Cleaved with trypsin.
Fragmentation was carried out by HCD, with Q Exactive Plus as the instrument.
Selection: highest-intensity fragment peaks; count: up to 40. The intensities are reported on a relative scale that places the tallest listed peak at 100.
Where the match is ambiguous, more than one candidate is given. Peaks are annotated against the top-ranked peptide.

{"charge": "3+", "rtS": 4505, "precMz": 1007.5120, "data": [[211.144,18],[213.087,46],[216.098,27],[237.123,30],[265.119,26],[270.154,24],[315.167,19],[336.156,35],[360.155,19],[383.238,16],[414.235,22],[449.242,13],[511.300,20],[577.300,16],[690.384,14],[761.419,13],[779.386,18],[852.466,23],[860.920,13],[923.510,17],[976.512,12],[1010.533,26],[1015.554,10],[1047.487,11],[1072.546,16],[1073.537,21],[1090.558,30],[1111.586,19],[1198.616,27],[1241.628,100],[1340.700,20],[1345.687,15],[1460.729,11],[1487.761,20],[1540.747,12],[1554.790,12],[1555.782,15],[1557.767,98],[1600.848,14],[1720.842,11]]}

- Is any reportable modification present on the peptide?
  Yes. Reportable: a heavy SILAC label on K27.

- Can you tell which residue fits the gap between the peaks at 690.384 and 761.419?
  Delta = 71.035; match: alanine (A) (residue mass 71.037).

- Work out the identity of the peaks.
  1557.767  y14
213.087  int(PD)
336.156  b3
1090.558  b10
237.123  a2
1198.616  y11
216.098  int(NT)
265.119  b2
1010.533  y9
270.154  y2
852.466  y7
1073.537  y19++
511.300  y4
1111.586  y10
360.155  int(PDF)
211.144  int(PL)
779.386  y14++
923.510  y8
1072.546  b10-H2O
577.300  b5
383.238  y3
1345.687  y12
690.384  b6
761.419  b7
860.920  y15++
449.242  b4
976.512  b9
1540.747  y14-NH3
1720.842  y15
1460.729  y13

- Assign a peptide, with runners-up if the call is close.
  TYALQLANTNPLYPDFSTSANNIQIDK[Label:13C(6)15N(2)]
Chance of being right: 99%
Lower-ranked matches: none found

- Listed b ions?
  b2, b3, b4, b5, b6, b7, b9 and b10.